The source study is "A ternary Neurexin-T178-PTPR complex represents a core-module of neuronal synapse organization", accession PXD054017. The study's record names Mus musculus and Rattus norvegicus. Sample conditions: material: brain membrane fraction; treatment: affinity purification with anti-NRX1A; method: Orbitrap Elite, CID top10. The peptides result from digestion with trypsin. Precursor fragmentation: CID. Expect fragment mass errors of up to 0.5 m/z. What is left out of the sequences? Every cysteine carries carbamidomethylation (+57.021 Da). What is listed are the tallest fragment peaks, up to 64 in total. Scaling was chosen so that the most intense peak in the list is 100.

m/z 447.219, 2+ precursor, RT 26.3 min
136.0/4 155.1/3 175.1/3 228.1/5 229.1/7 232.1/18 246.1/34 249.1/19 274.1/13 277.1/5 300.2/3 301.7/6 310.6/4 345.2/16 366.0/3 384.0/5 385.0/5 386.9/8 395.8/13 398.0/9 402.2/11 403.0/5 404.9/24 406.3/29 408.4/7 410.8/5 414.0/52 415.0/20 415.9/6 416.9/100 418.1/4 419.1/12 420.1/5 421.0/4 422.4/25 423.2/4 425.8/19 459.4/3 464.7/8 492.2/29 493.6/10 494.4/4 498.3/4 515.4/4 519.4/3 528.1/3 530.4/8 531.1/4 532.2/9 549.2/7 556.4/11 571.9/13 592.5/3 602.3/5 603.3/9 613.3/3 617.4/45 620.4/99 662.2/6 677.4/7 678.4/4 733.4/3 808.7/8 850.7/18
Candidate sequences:
1) CLQM[Oxidation]IGR (prob. 99%)
Modified residues: oxidation on M4; Molecular formula: C35H64N12O11S2; Calculated mass: 892.4259 Da; Share of listed intensity explained: 32%; Backbone bonds with an ion: 6 of 6; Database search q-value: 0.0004; Neutral mass: 892.423 Da; Order taken from the database: none
Fragment ions: y5 = 620.4, a2 = 246.1, y4 = 492.2, y2 = 232.1, y3 = 345.2, b2 = 274.1, b3 = 402.2, y5-NH3 = 603.3, b4-NH3 = 532.2, b4 = 549.2, b5 = 662.2, y5-H2O = 602.3, y5 2+ = 310.6, b4-H2O = 531.1, y1 = 175.1, y6 = 733.4